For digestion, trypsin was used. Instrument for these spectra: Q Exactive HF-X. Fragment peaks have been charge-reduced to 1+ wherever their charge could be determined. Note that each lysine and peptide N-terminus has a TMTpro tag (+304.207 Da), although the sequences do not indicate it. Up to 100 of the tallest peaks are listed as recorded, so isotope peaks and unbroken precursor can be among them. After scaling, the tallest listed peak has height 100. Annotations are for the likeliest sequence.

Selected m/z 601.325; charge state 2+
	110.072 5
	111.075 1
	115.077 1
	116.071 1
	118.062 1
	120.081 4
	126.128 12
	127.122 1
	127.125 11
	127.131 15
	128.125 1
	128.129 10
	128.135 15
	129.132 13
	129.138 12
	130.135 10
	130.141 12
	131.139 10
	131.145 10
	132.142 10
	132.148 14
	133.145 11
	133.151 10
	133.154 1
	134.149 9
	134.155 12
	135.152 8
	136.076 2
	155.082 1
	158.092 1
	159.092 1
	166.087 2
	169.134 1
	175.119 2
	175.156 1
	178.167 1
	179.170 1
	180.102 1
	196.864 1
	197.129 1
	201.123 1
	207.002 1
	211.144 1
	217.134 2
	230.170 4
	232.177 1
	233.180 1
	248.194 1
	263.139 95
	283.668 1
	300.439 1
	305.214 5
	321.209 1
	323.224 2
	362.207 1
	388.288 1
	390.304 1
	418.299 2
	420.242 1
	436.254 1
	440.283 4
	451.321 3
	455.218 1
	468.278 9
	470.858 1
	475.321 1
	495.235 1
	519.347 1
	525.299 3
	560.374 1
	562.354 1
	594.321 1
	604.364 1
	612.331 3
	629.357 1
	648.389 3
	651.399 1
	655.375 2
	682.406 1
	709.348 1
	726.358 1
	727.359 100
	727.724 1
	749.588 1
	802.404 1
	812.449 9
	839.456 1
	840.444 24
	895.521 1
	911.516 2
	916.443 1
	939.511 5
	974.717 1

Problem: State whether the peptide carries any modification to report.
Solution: No.

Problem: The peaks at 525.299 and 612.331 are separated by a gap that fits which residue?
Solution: That is a gap of 87.032, so it matches serine (S) (residue mass 87.032).

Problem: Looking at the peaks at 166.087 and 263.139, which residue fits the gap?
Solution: Subtraction gives 97.052, which matches the residue mass of proline (P) (97.053).

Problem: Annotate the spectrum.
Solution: 166.09 y1 | 263.14 y2 | 362.21 y3 | 468.28 b1 | 525.30 b2 | 612.33 b3 | 727.36 b4 | 840.44 b5 | 939.51 b6 | 594.32 b3-H2O | 709.35 b4-H2O | 440.28 a1 | 812.45 a5 | 911.52 a6 | 169.13 int. VP-CO | 197.13 int. VP | 120.08 Imm-F | 136.08 Imm-Y | 305.21 tag ion | 126.13 reporter ion | 127.12 reporter ion | 127.13 reporter ion | 127.13 reporter ion | 128.13 reporter ion | 128.13 reporter ion | 128.14 reporter ion | 129.13 reporter ion | 129.14 reporter ion | 130.14 reporter ion | 130.14 reporter ion | 131.14 reporter ion | 131.15 reporter ion | 132.14 reporter ion | 132.15 reporter ion | 133.15 reporter ion | 133.15 reporter ion | 133.15 reporter ion | 134.15 reporter ion | 134.16 reporter ion | 135.15 reporter ion

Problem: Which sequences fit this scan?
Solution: YGSDIVPF [very strong]

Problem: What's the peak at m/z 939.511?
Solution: m/z 939.511 = b6; the first 6 residues (YGSDIV), charge 1+.

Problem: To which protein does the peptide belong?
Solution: X-ray repair cross-complementing protein 5 (XRCC5, P13010), residues 316 to 323.

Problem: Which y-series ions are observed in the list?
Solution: y1, y2 and y3.

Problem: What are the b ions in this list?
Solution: b1, b2, b3, b4, b5 and b6.